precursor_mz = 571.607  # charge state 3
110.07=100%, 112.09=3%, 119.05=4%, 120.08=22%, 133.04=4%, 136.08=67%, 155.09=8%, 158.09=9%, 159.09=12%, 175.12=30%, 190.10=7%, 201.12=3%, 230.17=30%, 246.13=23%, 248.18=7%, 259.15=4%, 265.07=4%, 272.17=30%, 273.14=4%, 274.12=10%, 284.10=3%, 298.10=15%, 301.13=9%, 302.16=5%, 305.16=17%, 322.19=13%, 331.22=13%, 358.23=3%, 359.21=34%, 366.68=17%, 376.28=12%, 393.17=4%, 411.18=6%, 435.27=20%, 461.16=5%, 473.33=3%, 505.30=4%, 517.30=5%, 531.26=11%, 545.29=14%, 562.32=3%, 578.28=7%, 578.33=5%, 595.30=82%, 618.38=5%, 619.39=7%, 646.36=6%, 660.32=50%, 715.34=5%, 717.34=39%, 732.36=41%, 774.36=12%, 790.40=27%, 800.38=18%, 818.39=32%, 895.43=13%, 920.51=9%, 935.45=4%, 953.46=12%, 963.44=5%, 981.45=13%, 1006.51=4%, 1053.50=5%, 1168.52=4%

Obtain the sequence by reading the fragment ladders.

From precursor m/z 571.607 and charge 3+, the neutral mass comes to 1711.799 Da.

From the C-terminus, the y series, with water plus one proton (19.018) as its origin:
y1 175.12: +156.10 = R
y2 322.19: +147.07 = F
y3 435.27: +113.08 = L/I
y4 595.30: +160.03 = C(+57.02)
y5 732.36: +137.06 = H
y6 895.43: +163.07 = Y
y8 1053.50: +158.07 = a gap (could be A + S, or G + T, in either order)
y9 1168.52: +115.02 = tentatively D
The whole peptide (MH+) lies 544.29 above the last y ion, matching a gap (could be E + W, after taking off the terminal +229.16, in either order)

b series, read from the N-terminus, starting from a proton (1.007):
b1 359.21: +358.20 = E with the terminal +229.16
b2 545.29: +186.08 = W
b3 660.32: +115.03 = tentatively D
b4 717.34: +57.02 = G
b5 818.39: +101.05 = T
b6 981.45: +163.06 = Y

These steps get as far as [+229.1629]-EW{115.03}GTYHC[+57.0215]LFR, leaving the gaps open. Each L may be isoleucine.

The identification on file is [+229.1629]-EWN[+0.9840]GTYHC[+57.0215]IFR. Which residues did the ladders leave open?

115.03 = N[+0.9840] (calculated 115.027)
Peptide mass: 1711.798 Da (calculated).

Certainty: firm
Assigned peaks:
ion	m/z
H immonium	110.07
y4	595.30
Y immonium	136.08
b3	660.32
y5	732.36
b4	717.34
b1	359.21
b5	818.39
y1	175.12
whole tag	230.17
a5	790.40
int C[+57.0215]I-28	246.13
F immonium	120.08
y3	435.27
b5-18	800.38
y5^2+	366.68
y2-17	305.16
int HC[+57.0215]	298.10
b2	545.29
y6	895.43
a1	331.22
b6	981.45
y2	322.19
W immonium	159.09
a6	953.46
int C[+57.0215]I	274.12
int YH	301.13
y1-17	158.09
y4-17	578.28
int HC[+57.0215]I	411.18
a2	517.30
y8	1053.50
y5-17	715.34
int YHC[+57.0215]	461.16
b6-18	963.44
C(cam) immonium	133.04
y9	1168.52
int YH-28	273.14
R-17 immonium	112.09